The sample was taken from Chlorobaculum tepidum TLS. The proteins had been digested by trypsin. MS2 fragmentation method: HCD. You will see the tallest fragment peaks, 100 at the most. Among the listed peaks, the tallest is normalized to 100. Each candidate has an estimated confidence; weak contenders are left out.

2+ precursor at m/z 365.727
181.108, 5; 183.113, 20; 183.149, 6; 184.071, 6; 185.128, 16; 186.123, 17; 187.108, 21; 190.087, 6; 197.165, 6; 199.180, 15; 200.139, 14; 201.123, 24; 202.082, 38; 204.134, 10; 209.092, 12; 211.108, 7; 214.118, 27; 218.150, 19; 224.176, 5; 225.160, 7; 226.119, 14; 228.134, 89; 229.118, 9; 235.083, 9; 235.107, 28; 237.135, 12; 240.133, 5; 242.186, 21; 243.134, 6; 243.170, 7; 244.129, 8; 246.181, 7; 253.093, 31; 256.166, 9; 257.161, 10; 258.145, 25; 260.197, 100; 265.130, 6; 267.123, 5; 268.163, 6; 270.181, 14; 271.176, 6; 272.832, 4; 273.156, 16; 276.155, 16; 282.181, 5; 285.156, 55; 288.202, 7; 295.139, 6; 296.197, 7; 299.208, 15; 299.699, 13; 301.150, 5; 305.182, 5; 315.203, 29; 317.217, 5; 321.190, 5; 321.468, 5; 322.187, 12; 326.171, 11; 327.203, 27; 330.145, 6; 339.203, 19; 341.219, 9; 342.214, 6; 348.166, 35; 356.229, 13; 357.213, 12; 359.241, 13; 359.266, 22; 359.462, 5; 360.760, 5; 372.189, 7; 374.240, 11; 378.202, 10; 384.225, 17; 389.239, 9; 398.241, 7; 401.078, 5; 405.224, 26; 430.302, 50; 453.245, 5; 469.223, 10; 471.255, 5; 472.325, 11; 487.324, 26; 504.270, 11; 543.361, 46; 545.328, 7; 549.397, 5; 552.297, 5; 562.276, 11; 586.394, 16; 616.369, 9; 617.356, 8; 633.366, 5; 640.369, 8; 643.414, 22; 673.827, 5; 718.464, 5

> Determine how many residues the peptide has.
It has 8 residues.

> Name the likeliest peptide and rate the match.
SGGVAVLK, probability 99%

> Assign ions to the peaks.
b(3)-H2O at 184.071, b(3) at 202.082, internal GGV at 214.118, internal GVA at 228.134, y(2)-H2O at 242.186, y(2)-NH3 at 243.170, y(2) at 260.197, internal VAV at 270.181, a(4) at 273.156, internal GGVA at 285.156, b(4) at 301.150, internal GVAV at 327.203, precursor-NH3++ at 357.213, y(3) at 359.266, b(5) at 372.189, y(4) at 430.302, b(6)-H2O at 453.245, b(6) at 471.255, y(6) at 586.394, y(7) at 643.414

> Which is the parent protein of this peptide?
Chaperonin GroEL (groEL, Q8KF02), residues 373 to 380.